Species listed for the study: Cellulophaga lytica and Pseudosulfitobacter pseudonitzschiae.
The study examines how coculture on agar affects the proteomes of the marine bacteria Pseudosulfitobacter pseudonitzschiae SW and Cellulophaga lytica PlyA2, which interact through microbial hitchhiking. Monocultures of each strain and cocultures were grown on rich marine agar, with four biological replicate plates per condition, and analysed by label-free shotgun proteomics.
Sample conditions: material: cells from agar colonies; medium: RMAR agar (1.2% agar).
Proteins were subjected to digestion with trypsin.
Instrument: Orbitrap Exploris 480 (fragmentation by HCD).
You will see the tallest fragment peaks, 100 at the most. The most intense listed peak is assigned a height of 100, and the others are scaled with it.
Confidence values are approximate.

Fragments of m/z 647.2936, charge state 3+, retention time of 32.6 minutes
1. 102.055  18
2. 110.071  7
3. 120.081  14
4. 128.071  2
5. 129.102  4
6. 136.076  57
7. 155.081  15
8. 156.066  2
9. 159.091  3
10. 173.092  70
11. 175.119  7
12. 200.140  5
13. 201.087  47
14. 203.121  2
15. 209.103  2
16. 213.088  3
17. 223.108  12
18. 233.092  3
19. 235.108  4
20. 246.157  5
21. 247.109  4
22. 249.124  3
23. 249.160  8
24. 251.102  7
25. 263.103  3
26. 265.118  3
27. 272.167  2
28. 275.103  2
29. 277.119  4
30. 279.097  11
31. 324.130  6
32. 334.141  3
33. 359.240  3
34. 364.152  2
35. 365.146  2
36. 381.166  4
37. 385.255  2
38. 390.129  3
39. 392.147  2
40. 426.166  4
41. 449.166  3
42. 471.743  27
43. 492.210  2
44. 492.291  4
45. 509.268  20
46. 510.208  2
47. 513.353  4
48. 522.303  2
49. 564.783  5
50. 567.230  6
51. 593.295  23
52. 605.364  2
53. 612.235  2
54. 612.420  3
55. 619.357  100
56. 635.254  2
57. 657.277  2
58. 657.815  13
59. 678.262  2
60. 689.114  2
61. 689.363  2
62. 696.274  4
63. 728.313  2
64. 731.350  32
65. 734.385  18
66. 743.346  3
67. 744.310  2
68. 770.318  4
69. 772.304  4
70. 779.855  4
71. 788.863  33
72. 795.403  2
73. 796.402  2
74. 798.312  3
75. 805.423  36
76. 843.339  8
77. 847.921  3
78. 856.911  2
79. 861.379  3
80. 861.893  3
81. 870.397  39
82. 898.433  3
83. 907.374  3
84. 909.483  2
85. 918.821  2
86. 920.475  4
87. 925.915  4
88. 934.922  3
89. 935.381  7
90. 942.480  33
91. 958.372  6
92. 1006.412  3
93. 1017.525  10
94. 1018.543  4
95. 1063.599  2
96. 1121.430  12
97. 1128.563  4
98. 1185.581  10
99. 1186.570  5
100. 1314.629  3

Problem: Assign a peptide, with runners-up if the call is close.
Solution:
#1 AEYDFEGWHADPYIAR (99%)

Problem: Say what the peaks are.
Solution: 102.055 [imm. E]; 110.071 [imm. H]; 120.081 [imm. F]; 136.076 [imm. Y]; 159.091 [imm. W]; 173.092 [a2]; 175.119 [y1]; 201.087 [b2]; 209.103 [int HA]; 213.088 [int DP]; 235.108 [int DF-28]; 246.157 [y2]; 249.124 [int FE-28]; 251.102 [int YD-28]; 263.103 [int DF]; 277.119 [int FE]; 279.097 [int YD]; 324.130 [int HAD]; 334.141 [int FEG]; 359.240 [y3]; 364.152 [b3]; 381.166 [int GWH]; 392.147 [int DFE]; 426.166 [int YDF]; 449.166 [int DFEG]; 471.743 [y8^2]; 510.208 [int EGWH]; 522.303 [y4]; 564.783 [y9^2]; 593.295 [y10^2]; 619.357 [y5]; 657.815 [y11^2]; 731.350 [y12^2]; 734.385 [y6]; 779.855 [y13-18^2]; 788.863 [y13^2]; 805.423 [y7]; 870.397 [y14^2]; 925.915 [y15-18^2]; 934.922 [y15^2]; 942.480 [y8]; 1128.563 [y9]; 1185.581 [y10]; 1314.629 [y11]

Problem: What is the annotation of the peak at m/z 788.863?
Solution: m/z 788.863, ion y13^2, the last 13 residues (DFEGWHADPYIAR), charge 2+.

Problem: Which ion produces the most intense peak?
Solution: m/z 619.357 is labelled y5, which refers to the last 5 residues (PYIAR), charge 1+.

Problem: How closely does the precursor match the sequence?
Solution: The error is +2.7 ppm relative to the theoretical m/z of 647.2918.